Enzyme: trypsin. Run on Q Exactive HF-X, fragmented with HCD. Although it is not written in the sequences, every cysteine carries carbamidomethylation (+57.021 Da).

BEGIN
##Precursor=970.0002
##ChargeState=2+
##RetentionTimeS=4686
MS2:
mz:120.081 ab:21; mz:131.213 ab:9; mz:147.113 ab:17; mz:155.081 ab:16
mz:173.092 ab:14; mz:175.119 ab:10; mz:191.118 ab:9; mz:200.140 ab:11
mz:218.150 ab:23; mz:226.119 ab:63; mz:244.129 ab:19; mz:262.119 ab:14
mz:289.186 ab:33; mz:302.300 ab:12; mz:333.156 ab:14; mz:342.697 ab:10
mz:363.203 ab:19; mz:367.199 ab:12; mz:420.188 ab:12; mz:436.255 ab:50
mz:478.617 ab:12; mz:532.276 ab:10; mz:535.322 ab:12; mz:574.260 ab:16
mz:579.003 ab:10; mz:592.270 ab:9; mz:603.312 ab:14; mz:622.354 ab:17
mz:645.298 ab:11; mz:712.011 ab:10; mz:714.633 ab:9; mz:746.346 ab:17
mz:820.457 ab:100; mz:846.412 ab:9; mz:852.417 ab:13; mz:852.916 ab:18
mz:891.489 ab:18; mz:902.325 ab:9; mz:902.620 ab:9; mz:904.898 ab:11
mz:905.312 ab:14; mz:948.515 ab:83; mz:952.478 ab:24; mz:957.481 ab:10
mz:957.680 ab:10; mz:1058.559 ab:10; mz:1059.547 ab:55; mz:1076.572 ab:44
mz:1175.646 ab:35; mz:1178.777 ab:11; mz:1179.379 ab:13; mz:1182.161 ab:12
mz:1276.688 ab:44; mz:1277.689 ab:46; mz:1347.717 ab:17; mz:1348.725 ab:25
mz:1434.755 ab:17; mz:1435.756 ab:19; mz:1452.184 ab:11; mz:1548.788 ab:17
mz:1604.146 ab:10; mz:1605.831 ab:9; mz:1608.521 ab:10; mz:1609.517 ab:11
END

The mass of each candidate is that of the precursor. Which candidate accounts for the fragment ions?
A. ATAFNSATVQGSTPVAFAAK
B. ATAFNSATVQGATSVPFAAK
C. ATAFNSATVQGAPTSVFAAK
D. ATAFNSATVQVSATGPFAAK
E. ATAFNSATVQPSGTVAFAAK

Chosen: C (ATAFNSATVQGAPTSVFAAK). b and y ions with a match: 15 for A, 16 for B, 18 for C, 14 for D and 14 for E.

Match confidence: almost certain, 99%
Ion assignments:
mz,ion
120.081,immonium F
147.113,y(1)
155.081,b(2)-H2O
173.092,b(2)
200.140,y(2)-H2O
218.150,y(2)
226.119,b(3)-H2O
244.129,b(3)
262.119,internal FN
289.186,y(3)
333.156,internal AFN
420.188,internal AFNS
436.255,y(4)
532.276,internal PTSVF
535.322,y(5)
574.260,b(6)-H2O
592.270,b(6)
603.312,internal PTSVFA
622.354,y(6)
645.298,b(7)-H2O
746.346,b(8)-H2O
820.457,y(8)
891.489,y(9)
948.515,y(10)
1058.559,y(11)-H2O
1059.547,y(11)-NH3
1076.572,y(11)
1175.646,y(12)
1276.688,y(13)
1277.689,y(13) 13C
1347.717,y(14)
1348.725,y(14) 13C
1434.755,y(15)
1435.756,y(15) 13C
1548.788,y(16)